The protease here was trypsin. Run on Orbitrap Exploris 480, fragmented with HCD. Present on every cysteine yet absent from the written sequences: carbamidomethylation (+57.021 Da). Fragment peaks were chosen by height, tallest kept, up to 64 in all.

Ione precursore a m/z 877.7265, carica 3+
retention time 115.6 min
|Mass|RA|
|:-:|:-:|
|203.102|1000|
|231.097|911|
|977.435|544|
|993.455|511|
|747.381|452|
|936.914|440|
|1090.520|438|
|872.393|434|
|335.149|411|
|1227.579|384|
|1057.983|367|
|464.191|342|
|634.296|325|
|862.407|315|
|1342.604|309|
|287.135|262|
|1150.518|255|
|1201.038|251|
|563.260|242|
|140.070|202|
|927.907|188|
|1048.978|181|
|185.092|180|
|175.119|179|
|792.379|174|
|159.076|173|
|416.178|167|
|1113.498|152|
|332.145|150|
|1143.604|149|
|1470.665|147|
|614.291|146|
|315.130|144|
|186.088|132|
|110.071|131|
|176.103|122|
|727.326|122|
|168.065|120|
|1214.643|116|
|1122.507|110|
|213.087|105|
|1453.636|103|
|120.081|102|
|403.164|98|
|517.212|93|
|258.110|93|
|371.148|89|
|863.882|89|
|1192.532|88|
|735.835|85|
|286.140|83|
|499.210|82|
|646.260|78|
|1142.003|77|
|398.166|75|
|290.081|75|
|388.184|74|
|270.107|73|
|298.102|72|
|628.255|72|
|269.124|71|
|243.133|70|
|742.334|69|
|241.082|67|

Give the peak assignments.
175.119 is y1, 335.149 is y2, 464.191 is y3, 563.260 is y4, 634.296 is y5, 747.381 is y6, 862.407 is y7, 977.435 is y8, 1090.520 is y9, 1227.579 is y10, 614.291 is y10 2+, 1342.604 is y11, 1470.665 is y12, 735.835 is y12 2+, 792.379 is y13 2+, 872.393 is y14 2+, 936.914 is y15 2+, 993.455 is y16 2+, 1057.983 is y17 2+, 1150.518 is y19 2+, 1201.038 is y20 2+, 231.097 is b2, 332.145 is b3, 1453.636 is y12-NH3, 727.326 is y12-NH3 2+, 863.882 is y14-NH3 2+, 927.907 is y15-H2O 2+, 1048.978 is y17-H2O 2+, 1113.498 is y18-NH3 2+, 1142.003 is y19-NH3 2+, 1192.532 is y20-NH3 2+, 213.087 is b2-H2O, 499.210 is b5-H2O, 628.255 is b6-H2O, 203.102 is a2, 159.076 is internal TG, 186.088 is internal GQ, 243.133 is internal EL, 258.110 is internal QE, 269.124 is internal TGQ-H2O, 287.135 is internal TGQ, 290.081 is internal EC, 315.130 is internal GQE, 403.164 is internal LEC, 416.178 is internal ETGQ, 110.071 is immonium H

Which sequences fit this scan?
{"TETGQELECLQDHLDDLAVECR": "99%"}

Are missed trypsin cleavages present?
Missed cleavages: none.